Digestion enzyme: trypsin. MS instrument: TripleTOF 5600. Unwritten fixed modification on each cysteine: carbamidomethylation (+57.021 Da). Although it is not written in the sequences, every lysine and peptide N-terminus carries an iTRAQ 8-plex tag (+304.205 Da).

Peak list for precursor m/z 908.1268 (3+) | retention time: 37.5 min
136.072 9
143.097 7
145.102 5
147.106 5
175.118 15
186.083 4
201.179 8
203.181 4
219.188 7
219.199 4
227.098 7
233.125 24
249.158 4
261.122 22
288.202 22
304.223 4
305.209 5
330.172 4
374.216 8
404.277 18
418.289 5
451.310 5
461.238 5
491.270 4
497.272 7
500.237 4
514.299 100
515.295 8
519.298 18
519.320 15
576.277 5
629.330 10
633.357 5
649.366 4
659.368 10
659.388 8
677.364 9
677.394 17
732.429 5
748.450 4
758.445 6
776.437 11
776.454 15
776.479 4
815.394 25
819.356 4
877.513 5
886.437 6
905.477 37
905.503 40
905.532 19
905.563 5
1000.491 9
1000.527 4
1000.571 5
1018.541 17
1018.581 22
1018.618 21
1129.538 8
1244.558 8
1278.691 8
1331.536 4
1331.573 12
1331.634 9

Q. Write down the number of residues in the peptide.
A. Its length is 22 residues.

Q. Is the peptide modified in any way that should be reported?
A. Modifications to report: none.

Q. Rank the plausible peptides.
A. VDGTVEIPYISDENAGEDPELR
ID confidence: 99%

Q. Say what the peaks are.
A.
y1: 175.118
y2: 288.202
y4: 514.299
y5: 629.330
y7: 815.394
y8: 886.437
y11: 1244.558
y12: 1331.573
b1: 404.277
b2: 519.298
b4: 677.364
b5: 776.454
b6: 905.477
b7: 1018.581
b9: 1278.691
y4-NH3: 497.272
b4-H2O: 659.368
b5-H2O: 758.445
b7-H2O: 1000.571
a5: 748.450
int PY: 261.122
int PYIS: 461.238

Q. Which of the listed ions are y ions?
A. y1, y2, y4, y5, y7, y8, y11 and y12.

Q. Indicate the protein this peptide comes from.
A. Activator of Hsp90 ATPase AHSA1-like N-terminal domain-containing protein (Ahy_B06g080137, A0A444YH54), residues 106 to 127.

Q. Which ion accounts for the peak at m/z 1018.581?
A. You are looking at b7 at m/z 1018.581, which corresponds to the first 7 residues (VDGTVEI), charge 1+.